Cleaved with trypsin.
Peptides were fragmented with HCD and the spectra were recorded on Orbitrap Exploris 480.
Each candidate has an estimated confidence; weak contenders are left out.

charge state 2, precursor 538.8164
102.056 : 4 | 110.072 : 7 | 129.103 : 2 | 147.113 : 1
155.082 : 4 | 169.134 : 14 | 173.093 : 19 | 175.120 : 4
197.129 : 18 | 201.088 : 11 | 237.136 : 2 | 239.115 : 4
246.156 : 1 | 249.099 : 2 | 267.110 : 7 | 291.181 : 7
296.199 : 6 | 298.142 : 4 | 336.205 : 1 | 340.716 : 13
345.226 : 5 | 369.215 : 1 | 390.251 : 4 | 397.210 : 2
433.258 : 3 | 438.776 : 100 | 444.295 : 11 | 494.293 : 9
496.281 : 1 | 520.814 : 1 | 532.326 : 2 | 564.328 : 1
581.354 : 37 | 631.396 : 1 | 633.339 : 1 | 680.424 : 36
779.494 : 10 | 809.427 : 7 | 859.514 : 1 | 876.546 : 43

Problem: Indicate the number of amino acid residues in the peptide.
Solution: 10 residues long.

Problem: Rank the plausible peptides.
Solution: AEPVVHVVAR
Reliability: almost certain, 99%
Other candidates: none in contention

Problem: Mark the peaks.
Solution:
175.120	y_1
246.156	y_2
345.226	y_3
444.295	y_4
581.354	y_5
291.181	y_5^2
680.424	y_6
340.716	y_6^2
779.494	y_7
390.251	y_7^2
876.546	y_8
438.776	y_8^2
201.088	b_2
298.142	b_3
397.210	b_4
496.281	b_5
633.339	b_6
564.328	y_5-NH3
859.514	y_8-NH3
494.293	y_9-H2O^2
173.093	a_2
369.215	a_4
169.134	PV-CO internal
197.129	PV internal
237.136	VH internal
296.199	PVV internal
336.205	VVH internal
433.258	PVVH internal
532.326	PVVHV internal
631.396	PVVHVV internal
102.056	E immonium
110.072	H immonium

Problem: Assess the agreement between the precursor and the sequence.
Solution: The calculated m/z comes out at 538.8142, for an error of +4.1 ppm.